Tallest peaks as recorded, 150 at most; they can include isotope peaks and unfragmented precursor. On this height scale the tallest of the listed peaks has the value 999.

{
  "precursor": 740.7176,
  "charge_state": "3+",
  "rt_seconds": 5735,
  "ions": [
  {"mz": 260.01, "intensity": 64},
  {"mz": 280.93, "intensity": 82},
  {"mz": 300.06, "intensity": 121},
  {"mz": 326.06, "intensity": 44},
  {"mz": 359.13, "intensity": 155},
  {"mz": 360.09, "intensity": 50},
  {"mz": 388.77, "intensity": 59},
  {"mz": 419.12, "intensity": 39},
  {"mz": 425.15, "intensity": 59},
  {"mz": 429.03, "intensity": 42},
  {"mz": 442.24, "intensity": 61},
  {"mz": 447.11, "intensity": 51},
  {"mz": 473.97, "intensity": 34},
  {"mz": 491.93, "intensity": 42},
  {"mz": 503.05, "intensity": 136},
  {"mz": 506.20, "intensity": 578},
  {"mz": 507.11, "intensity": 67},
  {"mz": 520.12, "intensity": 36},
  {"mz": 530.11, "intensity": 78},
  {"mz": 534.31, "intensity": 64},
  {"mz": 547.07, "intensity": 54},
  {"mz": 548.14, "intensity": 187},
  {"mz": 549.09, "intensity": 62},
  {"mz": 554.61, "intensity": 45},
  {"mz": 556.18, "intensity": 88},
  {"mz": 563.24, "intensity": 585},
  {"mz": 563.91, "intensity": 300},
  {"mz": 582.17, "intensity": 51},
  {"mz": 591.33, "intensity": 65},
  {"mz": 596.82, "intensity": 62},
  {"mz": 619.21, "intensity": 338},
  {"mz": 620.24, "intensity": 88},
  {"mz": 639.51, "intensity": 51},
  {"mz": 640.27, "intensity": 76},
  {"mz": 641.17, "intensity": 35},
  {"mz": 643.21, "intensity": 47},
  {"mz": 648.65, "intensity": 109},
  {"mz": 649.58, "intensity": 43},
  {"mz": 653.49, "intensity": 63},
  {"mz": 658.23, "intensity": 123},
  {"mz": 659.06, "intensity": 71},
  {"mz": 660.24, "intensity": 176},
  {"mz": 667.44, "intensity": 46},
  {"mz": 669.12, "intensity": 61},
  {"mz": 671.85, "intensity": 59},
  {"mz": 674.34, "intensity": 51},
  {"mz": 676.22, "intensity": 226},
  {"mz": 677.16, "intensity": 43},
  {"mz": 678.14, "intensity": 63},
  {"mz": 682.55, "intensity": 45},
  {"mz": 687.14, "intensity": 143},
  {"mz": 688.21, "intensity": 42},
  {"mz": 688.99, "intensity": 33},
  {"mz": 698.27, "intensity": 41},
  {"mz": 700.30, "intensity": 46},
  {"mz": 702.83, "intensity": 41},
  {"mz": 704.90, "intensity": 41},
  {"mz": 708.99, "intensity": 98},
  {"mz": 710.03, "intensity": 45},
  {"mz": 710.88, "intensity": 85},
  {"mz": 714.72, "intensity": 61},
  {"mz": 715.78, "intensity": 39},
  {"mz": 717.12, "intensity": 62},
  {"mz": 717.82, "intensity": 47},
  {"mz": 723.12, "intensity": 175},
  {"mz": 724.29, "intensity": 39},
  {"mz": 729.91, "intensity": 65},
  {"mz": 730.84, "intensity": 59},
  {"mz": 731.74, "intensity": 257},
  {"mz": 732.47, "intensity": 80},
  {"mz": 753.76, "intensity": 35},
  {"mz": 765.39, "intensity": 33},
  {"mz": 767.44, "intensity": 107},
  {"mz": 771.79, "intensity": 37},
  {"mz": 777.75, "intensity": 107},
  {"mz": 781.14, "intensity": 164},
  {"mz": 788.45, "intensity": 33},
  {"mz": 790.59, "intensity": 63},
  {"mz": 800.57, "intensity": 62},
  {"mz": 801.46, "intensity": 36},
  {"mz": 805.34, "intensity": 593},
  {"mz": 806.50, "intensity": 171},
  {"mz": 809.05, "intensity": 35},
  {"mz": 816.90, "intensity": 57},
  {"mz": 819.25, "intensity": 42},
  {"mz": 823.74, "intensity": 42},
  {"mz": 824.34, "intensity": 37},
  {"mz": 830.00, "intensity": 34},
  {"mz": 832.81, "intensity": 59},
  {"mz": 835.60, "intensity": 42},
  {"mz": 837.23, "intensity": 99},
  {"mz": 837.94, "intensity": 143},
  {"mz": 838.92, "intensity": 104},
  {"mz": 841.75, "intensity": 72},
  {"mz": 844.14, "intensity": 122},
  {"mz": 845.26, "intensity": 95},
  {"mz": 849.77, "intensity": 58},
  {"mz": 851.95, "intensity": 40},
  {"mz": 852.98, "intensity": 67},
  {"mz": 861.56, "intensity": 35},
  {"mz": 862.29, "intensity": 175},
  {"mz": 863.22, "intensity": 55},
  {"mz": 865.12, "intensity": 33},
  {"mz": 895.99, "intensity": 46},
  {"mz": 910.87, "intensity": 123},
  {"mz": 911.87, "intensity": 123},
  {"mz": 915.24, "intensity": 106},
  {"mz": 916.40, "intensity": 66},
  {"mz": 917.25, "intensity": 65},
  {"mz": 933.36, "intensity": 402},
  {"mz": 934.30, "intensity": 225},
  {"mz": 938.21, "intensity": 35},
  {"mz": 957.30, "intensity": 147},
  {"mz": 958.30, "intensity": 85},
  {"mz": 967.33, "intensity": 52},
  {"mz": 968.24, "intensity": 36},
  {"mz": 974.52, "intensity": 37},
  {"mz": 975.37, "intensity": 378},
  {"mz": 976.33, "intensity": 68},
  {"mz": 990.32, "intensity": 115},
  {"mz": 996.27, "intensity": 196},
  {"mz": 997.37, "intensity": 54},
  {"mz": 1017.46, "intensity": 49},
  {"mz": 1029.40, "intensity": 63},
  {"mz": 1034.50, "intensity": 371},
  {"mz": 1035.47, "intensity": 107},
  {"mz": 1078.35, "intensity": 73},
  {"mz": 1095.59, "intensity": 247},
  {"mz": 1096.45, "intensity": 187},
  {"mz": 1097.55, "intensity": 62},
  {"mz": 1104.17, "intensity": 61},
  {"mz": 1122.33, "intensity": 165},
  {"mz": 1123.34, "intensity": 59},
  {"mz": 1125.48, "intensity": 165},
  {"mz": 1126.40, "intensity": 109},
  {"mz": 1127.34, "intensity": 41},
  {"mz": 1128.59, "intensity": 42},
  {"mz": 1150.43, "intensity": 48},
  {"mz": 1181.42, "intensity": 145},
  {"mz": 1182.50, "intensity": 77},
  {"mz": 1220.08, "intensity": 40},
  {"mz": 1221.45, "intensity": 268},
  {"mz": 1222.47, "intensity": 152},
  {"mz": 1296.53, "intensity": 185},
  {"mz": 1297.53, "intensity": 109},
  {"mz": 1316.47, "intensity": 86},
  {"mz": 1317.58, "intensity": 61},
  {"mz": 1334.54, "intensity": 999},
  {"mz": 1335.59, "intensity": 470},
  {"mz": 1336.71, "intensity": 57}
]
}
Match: LDGNFLKPPIPLDLMMCFR
Posterior probability: 99%
Theoretical neutral mass: 2219.1305 Da | Share of listed intensity explained: 17% | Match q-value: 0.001 | Measured neutral mass: 2219.131 Da | Residues whose order the peaks leave open: L1-N4, P8-I10, P11-L12, C17-R19
Annotated peaks: y3 425.15, b10++ 548.14, y4 556.18, y9++ 563.24, b6 660.24, y5 687.14, y5 M+1 688.21, b13++ 710.88, b14++ 767.44, y13++ 781.14, b7 788.45, y14++ 837.94, y15++ 910.87, y7 915.24, y7 M+1 916.40, b10 1095.59, b10 M+1 1096.45, y9 1125.48, y9 M+1 1126.40

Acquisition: The proteins had been digested by trypsin. Fragmentation was done with CID. Fragment m/z values are accurate only to about 0.5.